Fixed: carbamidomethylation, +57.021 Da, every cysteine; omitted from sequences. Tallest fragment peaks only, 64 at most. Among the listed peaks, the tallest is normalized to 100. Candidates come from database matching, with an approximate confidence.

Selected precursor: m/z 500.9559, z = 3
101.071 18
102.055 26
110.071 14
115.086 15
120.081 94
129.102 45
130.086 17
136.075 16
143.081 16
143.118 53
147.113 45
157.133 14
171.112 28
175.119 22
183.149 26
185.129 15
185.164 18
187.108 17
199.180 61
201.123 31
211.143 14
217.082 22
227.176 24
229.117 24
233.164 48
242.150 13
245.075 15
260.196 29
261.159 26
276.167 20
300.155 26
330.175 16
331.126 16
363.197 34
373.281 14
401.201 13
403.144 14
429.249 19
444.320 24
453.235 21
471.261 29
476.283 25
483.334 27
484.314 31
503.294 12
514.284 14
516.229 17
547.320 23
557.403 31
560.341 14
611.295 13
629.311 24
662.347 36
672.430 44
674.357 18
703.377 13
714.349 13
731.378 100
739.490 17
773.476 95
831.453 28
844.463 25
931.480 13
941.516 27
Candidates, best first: {"FLSVLPLGGNNITR": 0.99}
Modifications: none | Molecular formula: C68H113N19O19 | Theoretical neutral mass: 1499.8460 Da | Explained intensity: 27% | Cleavages seen: 8 of 13 | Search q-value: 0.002 | Protein: Cell division protein FtsA (ftsA, A0A139KTW5) | Taxon: Bacteroides intestinalis | Order not shown by the fragments: F1-L2, S3-L5, G9-N10, N11-I12
Interpreted peaks:
- 175.12: y1+
- 276.17: y2+
- 503.29: y4+
- 674.36: y6+
- 731.38: y7+
- 844.46: y8+
- 941.52: y9+
- 471.26: y9++
- 261.16: b2+
- 560.34: b5+
- 714.35: y7-NH3+
- 429.25: b4-H2O+
- 233.16: a2+
- 120.08: imm. F
Probable second peptide in the scan: IIGTDEVTDLALIK, 3+, precursor 500.96. Ions: y1+ 147.11, b2+ 227.18, y2+ 260.20, y3+ 373.28, y4+ 444.32, y5+ 557.40, b6+ 629.31, y6+ 672.43, y7+ 773.48

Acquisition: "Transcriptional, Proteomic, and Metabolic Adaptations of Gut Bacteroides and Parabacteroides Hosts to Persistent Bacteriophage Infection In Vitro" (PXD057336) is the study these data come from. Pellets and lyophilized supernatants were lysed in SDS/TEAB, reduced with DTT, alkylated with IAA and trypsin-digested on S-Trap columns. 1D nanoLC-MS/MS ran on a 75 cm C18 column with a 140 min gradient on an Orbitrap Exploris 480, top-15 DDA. enzyme=trypsin. The peptide ions were fragmented by HCD; the mass spectrometer was Orbitrap Exploris 480.